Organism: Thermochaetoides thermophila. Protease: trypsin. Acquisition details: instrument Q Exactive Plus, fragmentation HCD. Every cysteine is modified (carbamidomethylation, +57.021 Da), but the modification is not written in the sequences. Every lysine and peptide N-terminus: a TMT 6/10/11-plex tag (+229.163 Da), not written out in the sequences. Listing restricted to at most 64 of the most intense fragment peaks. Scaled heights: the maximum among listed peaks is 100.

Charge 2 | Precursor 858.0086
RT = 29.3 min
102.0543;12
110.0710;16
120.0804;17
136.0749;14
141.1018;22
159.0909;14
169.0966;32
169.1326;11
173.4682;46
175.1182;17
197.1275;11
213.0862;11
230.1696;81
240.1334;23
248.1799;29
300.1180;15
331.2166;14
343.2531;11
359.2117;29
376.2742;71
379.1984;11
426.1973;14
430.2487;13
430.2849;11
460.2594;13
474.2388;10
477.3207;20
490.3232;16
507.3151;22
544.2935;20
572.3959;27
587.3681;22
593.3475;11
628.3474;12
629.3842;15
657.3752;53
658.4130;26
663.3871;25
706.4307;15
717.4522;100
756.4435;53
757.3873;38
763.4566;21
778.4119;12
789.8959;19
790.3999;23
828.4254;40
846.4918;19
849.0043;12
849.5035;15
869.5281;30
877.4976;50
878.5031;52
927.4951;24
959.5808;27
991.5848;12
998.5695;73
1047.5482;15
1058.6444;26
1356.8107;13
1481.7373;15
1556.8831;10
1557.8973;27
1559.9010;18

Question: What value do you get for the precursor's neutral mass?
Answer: Taking the proton mass 1.00728 off the m/z and then multiplying by 2 gives 1714.003 Da.

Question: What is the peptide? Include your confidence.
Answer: EAGGIVLEPLMK 99%

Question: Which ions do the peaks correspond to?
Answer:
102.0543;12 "immonium E"
110.0710;16 "unassigned"
120.0804;17 "unassigned"
136.0749;14 "unassigned"
141.1018;22 "unassigned"
159.0909;14 "unassigned"
169.0966;32 "unassigned"
169.1326;11 "unassigned"
173.4682;46 "unassigned"
175.1182;17 "unassigned"
197.1275;11 "unassigned"
213.0862;11 "unassigned"
230.1696;81 "cleaved tag"
240.1334;23 "unassigned"
248.1799;29 "unassigned"
300.1180;15 "unassigned"
331.2166;14 "a1+"
343.2531;11 "unassigned"
359.2117;29 "b1+"
376.2742;71 "y1+"
379.1984;11 "unassigned"
426.1973;14 "unassigned"
430.2487;13 "b2+"
430.2849;11 "unassigned"
460.2594;13 "unassigned"
474.2388;10 "unassigned"
477.3207;20 "unassigned"
490.3232;16 "unassigned"
507.3151;22 "y2+"
544.2935;20 "b4+"
572.3959;27 "unassigned"
587.3681;22 "unassigned"
593.3475;11 "unassigned"
628.3474;12 "unassigned"
629.3842;15 "a5+"
657.3752;53 "b5+"
658.4130;26 "unassigned"
663.3871;25 "unassigned"
706.4307;15 "unassigned"
717.4522;100 "y4+"
756.4435;53 "b6+"
757.3873;38 "unassigned"
763.4566;21 "unassigned"
778.4119;12 "unassigned"
789.8959;19 "unassigned"
790.3999;23 "unassigned"
828.4254;40 "unassigned"
846.4918;19 "y5+"
849.0043;12 "prec-H2O++"
849.5035;15 "prec-NH3++"
869.5281;30 "b7+"
877.4976;50 "unassigned"
878.5031;52 "unassigned"
927.4951;24 "unassigned"
959.5808;27 "y6+"
991.5848;12 "unassigned"
998.5695;73 "b8+"
1047.5482;15 "unassigned"
1058.6444;26 "y7+"
1356.8107;13 "y11+"
1481.7373;15 "unassigned"
1556.8831;10 "unassigned"
1557.8973;27 "unassigned"
1559.9010;18 "unassigned"
Apparently also in the isolation window: TVYLGNIPPDTSAEEILNHVR, charge 3, m/z 856.46; its peaks: y1+ 175.1182, b2+ 430.2849, b3+ 593.3475, b4+ 706.4307, b5+ 763.4566, b6+ 877.4976